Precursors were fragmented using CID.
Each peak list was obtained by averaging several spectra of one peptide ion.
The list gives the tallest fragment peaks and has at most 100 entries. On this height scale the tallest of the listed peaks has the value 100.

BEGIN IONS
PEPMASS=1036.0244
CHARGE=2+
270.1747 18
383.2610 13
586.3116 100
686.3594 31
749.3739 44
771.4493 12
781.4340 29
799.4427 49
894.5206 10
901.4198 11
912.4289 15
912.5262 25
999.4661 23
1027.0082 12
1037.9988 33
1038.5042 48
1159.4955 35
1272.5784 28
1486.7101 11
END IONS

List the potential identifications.
GLVLSDTILC(cam)SYYPNEVK
How sure: 0.99

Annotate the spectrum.
m/z 586.3116: y5
m/z 799.4427: b8
m/z 749.3739: y6
m/z 1159.4955: y9
m/z 686.3594: b7
m/z 781.4340: b8-H2O
m/z 1272.5784: y10
m/z 912.5262: b9
m/z 999.4661: y8
m/z 270.1747: b3
m/z 912.4289: y7
m/z 383.2610: b4
m/z 1027.0082: parent-H2O++
m/z 771.4493: a8
m/z 901.4198: y15++
m/z 1486.7101: y12
m/z 894.5206: b9-H2O

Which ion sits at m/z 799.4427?
What appears at m/z 799.4427 is b8, namely the first 8 residues (GLVLSDTI), charge 1+.